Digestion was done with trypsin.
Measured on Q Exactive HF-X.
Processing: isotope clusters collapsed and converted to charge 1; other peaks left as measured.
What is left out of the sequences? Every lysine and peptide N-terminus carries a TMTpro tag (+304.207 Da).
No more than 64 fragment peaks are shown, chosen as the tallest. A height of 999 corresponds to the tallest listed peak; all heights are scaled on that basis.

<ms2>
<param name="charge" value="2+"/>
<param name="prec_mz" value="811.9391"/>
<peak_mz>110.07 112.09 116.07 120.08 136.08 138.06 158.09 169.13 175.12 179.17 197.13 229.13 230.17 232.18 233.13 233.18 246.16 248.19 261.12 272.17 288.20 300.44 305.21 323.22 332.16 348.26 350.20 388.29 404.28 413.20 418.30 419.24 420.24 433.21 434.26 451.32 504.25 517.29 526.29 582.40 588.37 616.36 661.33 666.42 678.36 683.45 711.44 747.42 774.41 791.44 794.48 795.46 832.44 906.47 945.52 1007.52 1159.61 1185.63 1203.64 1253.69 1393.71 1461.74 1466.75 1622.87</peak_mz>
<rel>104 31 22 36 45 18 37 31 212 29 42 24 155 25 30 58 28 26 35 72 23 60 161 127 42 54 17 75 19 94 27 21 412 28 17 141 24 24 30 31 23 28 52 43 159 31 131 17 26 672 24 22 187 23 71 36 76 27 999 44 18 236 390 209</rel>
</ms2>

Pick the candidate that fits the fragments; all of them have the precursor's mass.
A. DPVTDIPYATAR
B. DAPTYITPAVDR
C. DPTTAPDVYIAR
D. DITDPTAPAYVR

Option A.

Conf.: 0.99
Fragment ions: 112.09 -> imm(R-NH3), 136.08 -> imm(Y), 158.09 -> y1-NH3, 169.13 -> int(PV-CO), 175.12 -> y1, 197.13 -> int(PV), 229.13 -> y2-NH3, 233.13 -> int(PY-CO), 246.16 -> y2, 261.12 -> int(PY), 305.21 -> tag ion, 332.16 -> int(PYA), 413.20 -> int(PVTD), 420.24 -> b1, 433.21 -> int(PYAT), 504.25 -> int(PYATA), 517.29 -> b2, 526.29 -> int(PVTDI), 588.37 -> a3, 616.36 -> b3, 661.33 -> y6-NH3, 678.36 -> y6, 774.41 -> y7-NH3, 791.44 -> y7, 832.44 -> b5, 906.47 -> y8, 945.52 -> b6, 1007.52 -> y9, 1185.63 -> y11-H2O, 1203.64 -> y11, 1622.87 -> precursor